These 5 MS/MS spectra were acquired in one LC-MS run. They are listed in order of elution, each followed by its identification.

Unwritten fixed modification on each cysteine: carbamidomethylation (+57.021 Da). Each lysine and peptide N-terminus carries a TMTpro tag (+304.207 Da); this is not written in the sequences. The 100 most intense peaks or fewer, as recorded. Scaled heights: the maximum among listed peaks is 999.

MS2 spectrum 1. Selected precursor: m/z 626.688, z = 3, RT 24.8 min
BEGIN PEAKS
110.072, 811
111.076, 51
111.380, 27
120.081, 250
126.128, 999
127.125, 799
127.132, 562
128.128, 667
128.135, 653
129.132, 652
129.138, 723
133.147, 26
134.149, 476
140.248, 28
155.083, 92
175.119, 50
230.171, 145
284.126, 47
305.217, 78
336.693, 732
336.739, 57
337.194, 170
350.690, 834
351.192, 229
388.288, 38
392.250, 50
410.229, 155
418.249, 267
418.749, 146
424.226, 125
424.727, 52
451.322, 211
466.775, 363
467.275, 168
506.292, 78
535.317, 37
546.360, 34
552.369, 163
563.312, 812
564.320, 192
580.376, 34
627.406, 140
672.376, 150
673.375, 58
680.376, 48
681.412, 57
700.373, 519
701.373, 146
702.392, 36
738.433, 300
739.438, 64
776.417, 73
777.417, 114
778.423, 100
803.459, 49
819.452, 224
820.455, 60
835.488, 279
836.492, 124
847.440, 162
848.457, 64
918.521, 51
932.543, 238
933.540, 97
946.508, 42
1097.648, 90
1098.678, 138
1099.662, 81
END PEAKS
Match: SGGGHFVPPGETK
Probability: 99%
What each peak is:
| m/z | ion |
|---|---|
| 451.322 | y1 +K |
| 552.369 | y2 +T |
| 681.412 | y3 +E |
| 738.433 | y4 +G |
| 835.488 | y5 +P |
| 418.249 | y5^2 |
| 932.543 | y6 +P |
| 466.775 | y6^2 |
| 392.250 | b1 +S |
| 506.292 | b3 +GG |
| 563.312 | b4 +G |
| 700.373 | b5 +H |
| 350.690 | b5^2 |
| 847.440 | b6 +F |
| 424.226 | b6^2 |
| 946.508 | b7 +V |
| 535.317 | a4 |
| 672.376 | a5 |
| 819.452 | a6 |
| 918.521 | a7 |
| 155.083 | internal PG |
| 284.126 | internal PGE |
| 110.072 | imm(H) |
| 120.081 | imm(F) |
| 305.217 | cleaved tag |
| 126.128 | reporter |
| 127.125 | reporter |
| 127.132 | reporter |
| 128.128 | reporter |
| 128.135 | reporter |
| 129.132 | reporter |
| 129.138 | reporter |
| 133.147 | reporter |
| 134.149 | reporter |
| 111.076 | imm(H)+i |
| 351.192 | b5^2+i |
| 418.749 | y5^2+i |
| 424.727 | b6^2+i |
| 467.275 | y6^2+i |
| 564.320 | b4+i |
| 673.375 | a5+i |
| 701.373 | b5+i |
| 739.438 | y4+i |
| 820.455 | a6+i |
| 836.492 | y5+i |
| 933.540 | y6+i |

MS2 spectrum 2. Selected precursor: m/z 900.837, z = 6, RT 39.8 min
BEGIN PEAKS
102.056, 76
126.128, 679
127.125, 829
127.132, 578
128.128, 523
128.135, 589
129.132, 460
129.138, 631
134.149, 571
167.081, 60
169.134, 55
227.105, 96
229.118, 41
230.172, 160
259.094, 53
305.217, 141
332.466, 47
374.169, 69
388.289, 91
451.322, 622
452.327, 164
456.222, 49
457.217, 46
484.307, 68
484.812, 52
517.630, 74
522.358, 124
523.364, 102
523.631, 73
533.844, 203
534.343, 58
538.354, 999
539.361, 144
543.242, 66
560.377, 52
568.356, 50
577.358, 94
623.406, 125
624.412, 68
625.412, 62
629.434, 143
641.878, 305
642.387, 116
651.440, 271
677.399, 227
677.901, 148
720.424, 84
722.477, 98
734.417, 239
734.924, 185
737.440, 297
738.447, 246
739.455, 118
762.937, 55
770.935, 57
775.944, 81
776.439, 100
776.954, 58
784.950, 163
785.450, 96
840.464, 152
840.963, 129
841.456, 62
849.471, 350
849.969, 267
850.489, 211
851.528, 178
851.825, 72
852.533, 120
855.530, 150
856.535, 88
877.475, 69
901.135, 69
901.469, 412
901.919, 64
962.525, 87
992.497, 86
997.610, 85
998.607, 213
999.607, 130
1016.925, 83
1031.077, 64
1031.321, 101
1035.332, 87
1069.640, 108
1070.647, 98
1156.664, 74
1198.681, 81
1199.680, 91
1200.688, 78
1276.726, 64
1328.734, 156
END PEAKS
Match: KTEVSEANTEPEPVKPEGLVVNGKEEEPSVEEALSK
Probability: 90%
What each peak is:
| m/z | ion |
|---|---|
| 451.322 | y1 +K |
| 538.354 | y2 +S |
| 651.440 | y3 +L |
| 722.477 | y4 +A |
| 851.528 | y5 +E |
| 484.307 | b3^2 +KTE |
| 533.844 | b4^2 +V |
| 577.358 | b5^2 +S |
| 641.878 | b6^2 +E |
| 677.399 | b7^2 +A |
| 734.417 | b8^2 +N |
| 784.950 | b9^2 +T |
| 849.471 | b10^2 +E |
| 962.525 | b12^2 +PE |
| 1276.726 | b15^2 +PVK |
| 568.356 | b5-H2O^2 |
| 775.944 | b9-H2O^2 |
| 776.439 | b9-NH3^2 |
| 840.464 | b10-H2O^2 |
| 227.105 | internal EP |
| 229.118 | internal EV |
| 259.094 | internal EE |
| 629.434 | internal PVK |
| 855.530 | internal PEPVK |
| 102.056 | imm(E) |
| 305.217 | cleaved tag |
| 126.128 | reporter |
| 127.125 | reporter |
| 127.132 | reporter |
| 128.128 | reporter |
| 128.135 | reporter |
| 129.132 | reporter |
| 129.138 | reporter |
| 134.149 | reporter |
| 452.327 | y1+i |
| 484.812 | b3^2+i |
| 534.343 | b4^2+i |
| 539.361 | y2+i |
| 677.901 | b7^2+i |
| 734.924 | b8^2+i |
| 785.450 | b9^2+i |
| 840.963 | b10-H2O^2+i |
| 849.969 | b10^2+i |
| 852.533 | y5+i |
| 856.535 | internal PEPVK+i |

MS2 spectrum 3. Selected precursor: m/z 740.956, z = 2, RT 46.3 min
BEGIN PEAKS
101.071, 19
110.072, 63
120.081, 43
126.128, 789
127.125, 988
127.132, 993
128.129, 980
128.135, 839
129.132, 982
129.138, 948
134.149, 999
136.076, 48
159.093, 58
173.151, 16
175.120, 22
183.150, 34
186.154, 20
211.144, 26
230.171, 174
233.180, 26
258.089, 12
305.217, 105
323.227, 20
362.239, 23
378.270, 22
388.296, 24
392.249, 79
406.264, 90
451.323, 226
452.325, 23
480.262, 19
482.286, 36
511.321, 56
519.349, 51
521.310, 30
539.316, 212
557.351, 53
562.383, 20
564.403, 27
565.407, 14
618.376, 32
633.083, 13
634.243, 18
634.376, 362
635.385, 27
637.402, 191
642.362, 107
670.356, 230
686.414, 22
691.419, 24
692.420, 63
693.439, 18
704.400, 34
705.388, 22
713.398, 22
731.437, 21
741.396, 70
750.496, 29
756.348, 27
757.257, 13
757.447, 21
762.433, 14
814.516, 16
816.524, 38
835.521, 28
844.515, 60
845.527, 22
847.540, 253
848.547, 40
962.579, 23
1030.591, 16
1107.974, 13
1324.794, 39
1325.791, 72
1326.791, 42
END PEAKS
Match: TLDPLWK
Probability: 99%
What each peak is:
| m/z | ion |
|---|---|
| 451.323 | y1 +K |
| 637.402 | y2 +W |
| 847.540 | y4 +PL |
| 406.264 | b1 +T |
| 519.349 | b2 +L |
| 634.376 | b3 +D |
| 731.437 | b4 +P |
| 844.515 | b5 +L |
| 1030.591 | b6 +W |
| 378.270 | a1 |
| 816.524 | a5 |
| 183.150 | internal PL-CO |
| 211.144 | internal PL |
| 159.093 | imm(W) |
| 305.217 | cleaved tag |
| 126.128 | reporter |
| 127.125 | reporter |
| 127.132 | reporter |
| 128.129 | reporter |
| 128.135 | reporter |
| 129.132 | reporter |
| 129.138 | reporter |
| 134.149 | reporter |
| 452.325 | y1+i |
| 635.385 | b3+i |
| 848.547 | y4+i |

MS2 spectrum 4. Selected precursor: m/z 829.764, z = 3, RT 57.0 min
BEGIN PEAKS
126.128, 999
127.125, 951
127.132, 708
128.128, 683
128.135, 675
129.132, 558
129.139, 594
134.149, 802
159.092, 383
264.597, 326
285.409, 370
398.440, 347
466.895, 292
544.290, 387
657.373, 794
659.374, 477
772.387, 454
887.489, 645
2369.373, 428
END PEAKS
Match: AGPEVEWTEDLALDLGPQSR
Probability: 90%
What each peak is:
| m/z | ion |
|---|---|
| 544.290 | y5 |
| 657.373 | y6 +L |
| 659.374 | b4 |
| 887.489 | b6 +VE |
| 159.092 | imm(W) |
| 126.128 | reporter |
| 127.125 | reporter |
| 127.132 | reporter |
| 128.128 | reporter |
| 128.135 | reporter |
| 129.132 | reporter |
| 129.139 | reporter |
| 134.149 | reporter |

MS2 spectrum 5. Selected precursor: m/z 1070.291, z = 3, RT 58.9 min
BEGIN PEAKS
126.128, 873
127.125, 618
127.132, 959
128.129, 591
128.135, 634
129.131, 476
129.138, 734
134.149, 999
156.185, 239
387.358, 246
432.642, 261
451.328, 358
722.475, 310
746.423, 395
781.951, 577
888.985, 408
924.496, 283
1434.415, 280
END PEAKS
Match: NKPEVDEAAVDAVLSLNIISAK
Probability: 90%
What each peak is:
| m/z | ion |
|---|---|
| 451.328 | y1 +K |
| 722.475 | y4 +ISA |
| 746.423 | b8^2 |
| 781.951 | b9^2 +A |
| 888.985 | b11^2 +VD |
| 924.496 | b12^2 +A |
| 126.128 | reporter |
| 127.125 | reporter |
| 127.132 | reporter |
| 128.129 | reporter |
| 128.135 | reporter |
| 129.131 | reporter |
| 129.138 | reporter |
| 134.149 | reporter |

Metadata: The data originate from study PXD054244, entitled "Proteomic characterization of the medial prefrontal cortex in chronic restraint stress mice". Biological source: Mus musculus. enzyme=trypsin. The instrument was Orbitrap Fusion Lumos.